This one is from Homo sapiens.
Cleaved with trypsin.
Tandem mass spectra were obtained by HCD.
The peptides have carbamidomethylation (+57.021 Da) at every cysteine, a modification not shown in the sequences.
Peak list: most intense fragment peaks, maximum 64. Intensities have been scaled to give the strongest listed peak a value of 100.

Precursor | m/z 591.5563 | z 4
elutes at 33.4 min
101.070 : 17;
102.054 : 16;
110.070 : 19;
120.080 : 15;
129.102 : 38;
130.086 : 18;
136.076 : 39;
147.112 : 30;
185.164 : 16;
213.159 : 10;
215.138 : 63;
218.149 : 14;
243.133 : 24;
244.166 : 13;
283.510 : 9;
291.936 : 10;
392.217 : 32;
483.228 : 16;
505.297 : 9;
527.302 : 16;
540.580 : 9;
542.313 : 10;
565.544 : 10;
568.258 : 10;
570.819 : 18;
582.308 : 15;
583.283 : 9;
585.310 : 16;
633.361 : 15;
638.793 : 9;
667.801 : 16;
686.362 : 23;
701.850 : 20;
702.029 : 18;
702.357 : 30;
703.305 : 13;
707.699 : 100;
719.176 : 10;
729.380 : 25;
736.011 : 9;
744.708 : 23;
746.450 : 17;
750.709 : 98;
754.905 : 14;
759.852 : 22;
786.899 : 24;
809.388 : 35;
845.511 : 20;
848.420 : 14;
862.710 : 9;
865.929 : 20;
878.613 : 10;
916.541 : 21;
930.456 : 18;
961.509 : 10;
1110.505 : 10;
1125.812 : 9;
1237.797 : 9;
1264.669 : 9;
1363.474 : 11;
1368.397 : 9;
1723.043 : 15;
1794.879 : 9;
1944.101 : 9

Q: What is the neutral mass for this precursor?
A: That works out to 2362.196 Da: (m/z − 1.00728) × 4.

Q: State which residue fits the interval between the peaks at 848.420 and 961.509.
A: The interval measures 113.089 and matches leucine or isoleucine (L/I), residue mass 113.084.

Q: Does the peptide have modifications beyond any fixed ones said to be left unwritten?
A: Yes, namely oxidation on M9.

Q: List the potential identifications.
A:
* LEQRTYGLM[+15.9949]DSHAVLQISSAK | 99%

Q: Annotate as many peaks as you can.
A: 147.112 is y1 +K, 218.149 is y2 +A, 392.217 is y4 +SS, 505.297 is y5 +I, 633.361 is y6 +Q, 746.450 is y7 +L, 845.511 is y8 +V, 916.541 is y9 +A, 570.819 is y11^2 +SH, 701.850 is y13^2 +M[+15.9949]D, 786.899 is y15^2 +GL, 707.699 is y19^3, 750.709 is y20^3 +E, 243.133 is b2 +LE, 527.302 is b4 +QR, 848.420 is b7 +TYG, 961.509 is b8 +L, 483.228 is b12^3, 759.852 is b13^2 +A, 809.388 is b14^2 +V, 865.929 is b15^2 +L, 129.102 is y1-H2O, 130.086 is y1-NH3, 754.905 is y15-CH4SO^2, 215.138 is a2, 185.164 is int. VL-CO, 213.159 is int. VL, 101.070 is immonium Q, 102.054 is immonium E, 110.070 is immonium H, 136.076 is immonium Y, 702.357 is y13^2 iso1

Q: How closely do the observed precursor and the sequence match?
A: Calc. m/z 591.5561, error +0.4 ppm.

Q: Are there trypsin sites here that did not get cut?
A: 1, after R4.

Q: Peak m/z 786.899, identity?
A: mz=786.899; ion=y15^2; description=the last 15 residues (GLMDSHAVLQISSAK), charge 2+